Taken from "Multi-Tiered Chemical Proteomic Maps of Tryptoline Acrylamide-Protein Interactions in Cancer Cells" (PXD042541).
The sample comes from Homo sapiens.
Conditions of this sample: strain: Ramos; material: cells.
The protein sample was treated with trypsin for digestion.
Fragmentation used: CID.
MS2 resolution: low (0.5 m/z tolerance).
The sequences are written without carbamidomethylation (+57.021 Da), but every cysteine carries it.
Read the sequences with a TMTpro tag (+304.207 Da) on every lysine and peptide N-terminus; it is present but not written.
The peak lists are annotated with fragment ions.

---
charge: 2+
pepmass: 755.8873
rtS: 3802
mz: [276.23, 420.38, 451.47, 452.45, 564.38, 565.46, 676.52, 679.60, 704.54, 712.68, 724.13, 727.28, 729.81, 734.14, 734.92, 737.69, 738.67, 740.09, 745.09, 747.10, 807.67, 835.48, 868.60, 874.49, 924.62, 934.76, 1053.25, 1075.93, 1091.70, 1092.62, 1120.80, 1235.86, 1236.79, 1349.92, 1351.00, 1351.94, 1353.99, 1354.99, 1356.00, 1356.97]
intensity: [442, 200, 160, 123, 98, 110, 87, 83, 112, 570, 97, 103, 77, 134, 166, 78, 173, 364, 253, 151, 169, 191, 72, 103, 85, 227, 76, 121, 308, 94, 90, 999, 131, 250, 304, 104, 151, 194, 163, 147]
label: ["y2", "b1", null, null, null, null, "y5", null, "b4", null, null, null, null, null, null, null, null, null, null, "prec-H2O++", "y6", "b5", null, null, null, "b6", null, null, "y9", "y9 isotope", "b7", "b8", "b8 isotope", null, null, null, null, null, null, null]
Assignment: DGNIMVWDTR
Assignment confidence: secure
Elemental formula: C59[13C]7H104N16[15N]2O20S; Monoisotopic mass: 1509.7571 Da; Explained intensity: 42%; Order not fixed by the main ion series: G2-I4, T9-R10